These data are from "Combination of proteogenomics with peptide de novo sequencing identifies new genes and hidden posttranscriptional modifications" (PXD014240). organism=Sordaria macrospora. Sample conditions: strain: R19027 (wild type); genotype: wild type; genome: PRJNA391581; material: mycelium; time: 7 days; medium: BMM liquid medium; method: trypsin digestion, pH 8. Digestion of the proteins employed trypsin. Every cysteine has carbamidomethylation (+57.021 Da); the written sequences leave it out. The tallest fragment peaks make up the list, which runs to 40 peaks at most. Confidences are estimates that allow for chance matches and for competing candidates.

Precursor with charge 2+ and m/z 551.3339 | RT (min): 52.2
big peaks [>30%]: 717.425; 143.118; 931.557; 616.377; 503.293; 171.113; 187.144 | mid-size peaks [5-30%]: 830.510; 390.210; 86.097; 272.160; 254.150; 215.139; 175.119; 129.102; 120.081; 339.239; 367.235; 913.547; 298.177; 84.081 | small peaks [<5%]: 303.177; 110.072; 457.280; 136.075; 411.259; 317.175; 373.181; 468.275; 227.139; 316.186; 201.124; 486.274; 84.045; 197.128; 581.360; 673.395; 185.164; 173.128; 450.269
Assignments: 175.119 [y1] | 303.177 [y2] | 390.210 [y3] | 503.293 [y4] | 616.377 [y5] | 717.425 [y6] | 830.510 [y7] | 931.557 [y8] | 171.113 [b2] | 272.160 [b3] | 373.181 [y3-NH3] | 913.547 [y8-H2O] | 457.280 [y8-H2O++] | 254.150 [b3-H2O] | 367.235 [b4-H2O] | 581.360 [b6-H2O] | 143.118 [a2] | 173.128 [VT-CO internal] | 187.144 [TL-CO internal] | 197.128 [TL-H2O internal] | 201.124 [VT internal] | 215.139 [TL internal] | 298.177 [TLT-H2O internal] | 316.186 [TLT internal] | 84.045 [Q-NH3 immonium] | 86.097 [L/I immonium]
Rank 1: AVTLTLLSQR [firm]
Elemental formula: C48H88N14O15
Mass error: -1.9 ppm
Share of listed intensity explained: 89%
Cleavages seen: 8 of 9
Protein: WW domain-containing protein (SMACR_12886, A0A8S8ZYV8)
Position in protein: 4723-4732
Protein's organism: Sordaria macrospora
Precursor neutral mass: 1100.653 Da
Order not fixed by the main ion series: A1-V2